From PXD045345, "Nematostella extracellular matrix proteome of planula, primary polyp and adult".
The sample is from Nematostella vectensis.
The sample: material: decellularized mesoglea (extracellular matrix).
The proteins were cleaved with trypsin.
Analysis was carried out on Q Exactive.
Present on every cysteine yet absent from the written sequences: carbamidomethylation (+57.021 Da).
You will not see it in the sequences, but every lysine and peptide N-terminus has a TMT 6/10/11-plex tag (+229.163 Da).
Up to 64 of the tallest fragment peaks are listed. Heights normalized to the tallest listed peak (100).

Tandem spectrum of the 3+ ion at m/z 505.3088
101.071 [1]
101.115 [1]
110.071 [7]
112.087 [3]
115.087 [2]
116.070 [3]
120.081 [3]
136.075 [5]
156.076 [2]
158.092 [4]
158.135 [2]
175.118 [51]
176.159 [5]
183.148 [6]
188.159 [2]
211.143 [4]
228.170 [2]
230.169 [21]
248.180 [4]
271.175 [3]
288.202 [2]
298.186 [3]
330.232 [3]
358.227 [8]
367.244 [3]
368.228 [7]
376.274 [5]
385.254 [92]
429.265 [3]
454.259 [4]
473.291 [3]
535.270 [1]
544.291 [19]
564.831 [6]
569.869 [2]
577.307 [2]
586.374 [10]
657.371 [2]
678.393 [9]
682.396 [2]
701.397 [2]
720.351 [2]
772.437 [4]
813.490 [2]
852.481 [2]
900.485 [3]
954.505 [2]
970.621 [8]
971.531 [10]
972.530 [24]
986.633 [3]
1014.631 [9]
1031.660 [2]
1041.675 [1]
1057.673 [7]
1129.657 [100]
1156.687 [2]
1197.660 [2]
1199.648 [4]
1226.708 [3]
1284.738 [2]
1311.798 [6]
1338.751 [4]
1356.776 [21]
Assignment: QADLKDPLR (prob. 99%)
Calculated mass: 1512.9030 Da; Error: +1.1 ppm; Share of listed intensity explained: 68%; Bonds covered: 8 of 8; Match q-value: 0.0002
Assignments: Q immonium = 101.071; R-NH3 immonium = 112.087; y1-NH3+ = 158.092; y1+ = 175.118; internal PL-CO = 183.148; internal PL = 211.143; intact tag = 230.169; y2-NH3+ = 271.175; y2+ = 288.202; a1+ = 330.232; b1+ = 358.227; y3-H2O+ = 367.244; y3-NH3+ = 368.228; y3+ = 385.254; b2+ = 429.265; internal KD = 473.291; b3+ = 544.291; internal DLK = 586.374; b4+ = 657.371; internal DLKD = 701.397; y6+ = 970.621; a5+ = 986.633; b5+ = 1014.631; b6+ = 1129.657; y8+ = 1156.687; b7+ = 1226.708